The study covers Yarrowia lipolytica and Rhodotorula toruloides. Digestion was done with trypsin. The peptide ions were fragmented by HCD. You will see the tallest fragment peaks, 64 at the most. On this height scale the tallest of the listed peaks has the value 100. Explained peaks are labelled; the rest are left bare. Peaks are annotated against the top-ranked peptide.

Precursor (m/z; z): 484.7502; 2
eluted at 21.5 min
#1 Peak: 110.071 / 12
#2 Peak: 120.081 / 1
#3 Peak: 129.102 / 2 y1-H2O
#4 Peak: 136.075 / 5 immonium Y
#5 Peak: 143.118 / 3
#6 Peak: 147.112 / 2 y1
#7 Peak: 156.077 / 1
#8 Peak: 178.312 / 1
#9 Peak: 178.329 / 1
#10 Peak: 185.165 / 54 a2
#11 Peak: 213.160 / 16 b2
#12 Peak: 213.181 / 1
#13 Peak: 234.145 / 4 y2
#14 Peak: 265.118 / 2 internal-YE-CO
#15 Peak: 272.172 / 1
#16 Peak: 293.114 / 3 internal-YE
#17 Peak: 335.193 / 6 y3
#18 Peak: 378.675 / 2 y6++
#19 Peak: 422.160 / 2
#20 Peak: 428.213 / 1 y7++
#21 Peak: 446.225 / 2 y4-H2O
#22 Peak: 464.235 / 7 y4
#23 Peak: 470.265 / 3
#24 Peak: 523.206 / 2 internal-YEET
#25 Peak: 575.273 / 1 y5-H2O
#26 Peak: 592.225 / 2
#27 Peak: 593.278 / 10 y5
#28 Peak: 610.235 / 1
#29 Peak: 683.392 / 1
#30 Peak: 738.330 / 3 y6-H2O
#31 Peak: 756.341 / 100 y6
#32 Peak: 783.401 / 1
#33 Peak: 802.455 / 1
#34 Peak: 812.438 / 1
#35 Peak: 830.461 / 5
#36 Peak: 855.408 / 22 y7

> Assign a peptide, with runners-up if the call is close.
IVYEETSK
Probability: 99%
Not ruled out: nothing close

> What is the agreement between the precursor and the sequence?
Computed m/z 484.7504, giving -0.4 ppm error.

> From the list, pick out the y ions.
y1, y2, y3, y4, y5, y6 and y7.

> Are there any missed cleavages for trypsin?
There are none.